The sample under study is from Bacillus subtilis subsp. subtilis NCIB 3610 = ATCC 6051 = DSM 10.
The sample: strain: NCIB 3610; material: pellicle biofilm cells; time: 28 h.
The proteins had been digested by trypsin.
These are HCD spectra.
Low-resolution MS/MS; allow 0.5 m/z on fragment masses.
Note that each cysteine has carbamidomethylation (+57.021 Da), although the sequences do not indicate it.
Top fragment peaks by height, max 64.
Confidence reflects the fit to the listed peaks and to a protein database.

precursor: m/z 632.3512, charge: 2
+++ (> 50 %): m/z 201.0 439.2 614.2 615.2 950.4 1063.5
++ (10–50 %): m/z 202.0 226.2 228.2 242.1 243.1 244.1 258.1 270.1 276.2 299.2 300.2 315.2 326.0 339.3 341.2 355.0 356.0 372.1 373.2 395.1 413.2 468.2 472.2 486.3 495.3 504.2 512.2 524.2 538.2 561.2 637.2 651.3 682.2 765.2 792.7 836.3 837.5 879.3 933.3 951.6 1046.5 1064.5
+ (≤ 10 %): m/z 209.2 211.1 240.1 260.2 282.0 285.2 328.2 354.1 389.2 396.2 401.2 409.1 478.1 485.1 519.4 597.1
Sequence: TVINGQIVYEK
Reliability: secure
Modified residues: none; Elemental formula: C57H94N14O18; Calculated mass: 1262.6871 Da; Matched intensity: 37%; Bonds covered: 7 of 10; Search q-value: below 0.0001; Taxon: Bacillus subtilis; Measured neutral mass: 1262.688 Da
Assigned peaks: 276.2 (y2+); 439.2 (y3+); 538.2 (y4+); 651.3 (y5+); 836.3 (y7+); 950.4 (y8+); 1063.5 (y9+); 201.0 (b2+); 1046.5 (y9-NH3+); 468.2 (b5-NH3+); 837.5 (y7+ iso1); 951.6 (y8+ iso1); 1064.5 (y9+ iso1)